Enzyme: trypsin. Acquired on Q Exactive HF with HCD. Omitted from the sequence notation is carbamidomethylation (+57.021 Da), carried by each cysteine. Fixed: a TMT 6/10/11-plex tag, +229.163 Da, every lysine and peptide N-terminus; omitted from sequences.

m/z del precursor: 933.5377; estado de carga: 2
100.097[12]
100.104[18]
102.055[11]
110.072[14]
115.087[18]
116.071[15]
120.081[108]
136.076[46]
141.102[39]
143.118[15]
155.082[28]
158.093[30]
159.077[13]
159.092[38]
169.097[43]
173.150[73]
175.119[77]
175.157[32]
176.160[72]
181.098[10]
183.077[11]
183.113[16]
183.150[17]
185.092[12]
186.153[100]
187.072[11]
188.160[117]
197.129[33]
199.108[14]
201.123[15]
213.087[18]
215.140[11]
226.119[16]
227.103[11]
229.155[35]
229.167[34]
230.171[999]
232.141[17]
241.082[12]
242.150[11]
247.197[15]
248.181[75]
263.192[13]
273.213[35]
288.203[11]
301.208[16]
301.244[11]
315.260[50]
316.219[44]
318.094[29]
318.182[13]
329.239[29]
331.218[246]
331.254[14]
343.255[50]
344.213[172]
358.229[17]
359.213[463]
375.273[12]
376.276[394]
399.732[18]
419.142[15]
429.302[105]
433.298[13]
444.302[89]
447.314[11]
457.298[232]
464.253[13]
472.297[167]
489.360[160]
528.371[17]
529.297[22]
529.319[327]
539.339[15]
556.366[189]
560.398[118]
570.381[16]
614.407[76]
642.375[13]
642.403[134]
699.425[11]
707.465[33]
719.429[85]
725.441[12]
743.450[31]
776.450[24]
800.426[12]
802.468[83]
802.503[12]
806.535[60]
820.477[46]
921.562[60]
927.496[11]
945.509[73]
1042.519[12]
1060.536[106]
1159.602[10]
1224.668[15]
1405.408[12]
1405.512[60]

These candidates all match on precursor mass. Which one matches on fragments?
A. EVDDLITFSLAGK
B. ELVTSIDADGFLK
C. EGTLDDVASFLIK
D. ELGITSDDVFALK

Best fit: D

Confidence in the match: high, 99%
Peak labels:
  376.276 y1 +K
  489.360 y2 +L
  560.398 y3 +A
  707.465 y4 +F
  806.535 y5 +V
  921.562 y6 +D
  1224.668 y9 +TSD
  359.213 b1 +E
  472.297 b2 +L
  529.319 b3 +G
  642.403 b4 +I
  743.450 b5 +T
  945.509 b7 +SD
  1060.536 b8 +D
  1159.602 b9 +V
  725.441 b5-H2O
  927.496 b7-H2O
  1042.519 b8-H2O
  331.218 a1
  444.302 a2
  614.407 a4
  197.129 int IT-H2O
  215.140 int IT
  318.094 int SDD
  318.182 int VFA
  419.142 int TSDD
  102.055 immonium E
  120.081 immonium F
  230.171 cleaved tag